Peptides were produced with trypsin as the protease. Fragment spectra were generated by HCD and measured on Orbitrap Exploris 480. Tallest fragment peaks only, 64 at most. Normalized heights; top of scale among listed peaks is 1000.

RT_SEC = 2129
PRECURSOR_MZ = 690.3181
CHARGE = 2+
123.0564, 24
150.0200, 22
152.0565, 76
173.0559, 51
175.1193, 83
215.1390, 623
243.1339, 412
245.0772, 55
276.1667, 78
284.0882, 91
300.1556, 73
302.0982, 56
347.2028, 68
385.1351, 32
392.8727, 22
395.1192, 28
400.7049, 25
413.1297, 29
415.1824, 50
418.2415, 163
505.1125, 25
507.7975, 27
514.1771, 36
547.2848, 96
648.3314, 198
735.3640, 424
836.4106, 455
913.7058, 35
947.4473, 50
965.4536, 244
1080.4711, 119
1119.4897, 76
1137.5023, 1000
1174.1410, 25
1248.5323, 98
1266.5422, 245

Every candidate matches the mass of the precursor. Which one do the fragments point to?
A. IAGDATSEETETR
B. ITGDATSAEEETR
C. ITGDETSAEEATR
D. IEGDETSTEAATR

IEGDETSTEAATR, choice D. b and y ions matched in the spectrum: 3 for A, 4 for B, 5 for C and 15 for D.

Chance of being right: 0.99
Peaks accounted for: 1137.5023 y11, 215.1390 a2, 836.4106 y8, 735.3640 y7, 243.1339 b2, 1266.5422 y12, 965.4536 y9, 648.3314 y6, 418.2415 y4, 1080.4711 y10, 1248.5323 y12-H2O, 547.2848 y5, 284.0882 internal EGD-H2O, 175.1193 y1, 276.1667 y2, 1119.4897 y11-H2O, 300.1556 b3, 347.2028 y3, 302.0982 internal EGD, 245.0772 internal DE, 173.0559 internal GD, 947.4473 y9-H2O, 415.1824 b4